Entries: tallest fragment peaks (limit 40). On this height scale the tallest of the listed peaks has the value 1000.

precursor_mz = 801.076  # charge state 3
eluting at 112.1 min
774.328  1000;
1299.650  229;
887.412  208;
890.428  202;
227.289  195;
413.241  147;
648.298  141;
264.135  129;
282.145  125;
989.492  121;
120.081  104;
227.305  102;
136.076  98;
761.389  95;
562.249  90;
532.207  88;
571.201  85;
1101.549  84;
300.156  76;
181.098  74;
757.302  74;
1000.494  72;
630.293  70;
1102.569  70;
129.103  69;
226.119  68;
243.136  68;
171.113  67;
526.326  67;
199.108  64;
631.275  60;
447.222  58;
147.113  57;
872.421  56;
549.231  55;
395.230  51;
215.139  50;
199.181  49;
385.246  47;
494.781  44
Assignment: QYADAVIEVLPTTLIPDDNEGK (confidence 99%)
Mods: none
Chemical formula: C106H169N25O38
Calculated mass: 2400.2060 Da
Order taken from the database: Q1-A5, P11-T12, P16-D17, N19-G21
What each peak is: y7 774.328, y12 1299.650, y8 887.412, b8 890.428, internal AVIE 413.241, b6 648.298, a2 264.135, internal PTT-18 282.145, b9 989.492, imm. Y 136.076, b7 761.389, y5 562.249, b5-17 532.207, internal PDDNE 571.201, y10 1101.549, internal PTT 300.156, internal PT-18 181.098, y7-17 757.302, y9 1000.494, b6-18 630.293, b10 1102.569, y1-18 129.103, internal IE 243.136, internal AV 171.113, internal PTTLI 526.326, internal PT 199.108, b6-17 631.275, y4 447.222, y1 147.113, b8-18 872.421, b5 549.231, internal TL 215.139

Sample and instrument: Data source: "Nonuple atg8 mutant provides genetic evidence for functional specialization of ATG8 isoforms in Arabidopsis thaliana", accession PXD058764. Species: Arabidopsis thaliana. Recorded for this sample: strain: Col-0; material: seedlings, 7-day-old; extract: streptavidin pull-down of biotinylated proteins, on-bead trypsin digest. Protein digestion was performed with trypsin. Peptides were fragmented with HCD and the spectra were recorded on Orbitrap Exploris 480.